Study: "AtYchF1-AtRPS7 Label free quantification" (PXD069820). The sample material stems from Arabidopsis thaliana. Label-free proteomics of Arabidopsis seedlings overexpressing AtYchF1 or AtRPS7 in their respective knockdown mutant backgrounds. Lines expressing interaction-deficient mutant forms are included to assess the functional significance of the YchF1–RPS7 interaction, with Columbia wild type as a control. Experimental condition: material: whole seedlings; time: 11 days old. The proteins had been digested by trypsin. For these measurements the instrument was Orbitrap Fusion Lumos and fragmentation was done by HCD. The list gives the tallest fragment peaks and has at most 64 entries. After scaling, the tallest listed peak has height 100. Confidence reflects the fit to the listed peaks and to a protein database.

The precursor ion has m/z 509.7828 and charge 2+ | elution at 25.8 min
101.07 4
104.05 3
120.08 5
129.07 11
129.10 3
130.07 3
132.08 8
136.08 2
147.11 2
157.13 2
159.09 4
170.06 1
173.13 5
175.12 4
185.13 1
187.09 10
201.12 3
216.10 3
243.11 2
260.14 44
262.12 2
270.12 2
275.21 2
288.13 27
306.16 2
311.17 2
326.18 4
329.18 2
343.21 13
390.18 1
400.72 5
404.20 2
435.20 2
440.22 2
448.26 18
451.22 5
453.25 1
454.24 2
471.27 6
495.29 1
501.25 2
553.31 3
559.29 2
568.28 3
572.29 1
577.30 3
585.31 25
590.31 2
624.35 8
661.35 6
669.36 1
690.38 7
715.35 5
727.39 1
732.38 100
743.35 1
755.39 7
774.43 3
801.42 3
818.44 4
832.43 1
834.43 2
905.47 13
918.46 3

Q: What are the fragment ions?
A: 101.07: immonium Q, 120.08: immonium F, 129.10: y1-H2O, 147.11: y1, 173.13: a2, 201.12: b2, 311.17: b3-H2O, 329.18: b3, 400.72: y7-H2O(2+), 448.26: y4, 559.29: y5-H2O, 577.30: y5, 690.38: y6, 801.42: y7-NH3, 818.44: y7, 905.47: y8

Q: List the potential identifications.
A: ISQLEPGFK
ID confidence: almost certain
Probably mixed in: DRPAIAMIADAEKK [z=3] - 275.21: y2, 440.22: b4, 553.31: b5, 590.31: y5, 624.35: b6, 661.35: y6, 755.39: b7, 774.43: y7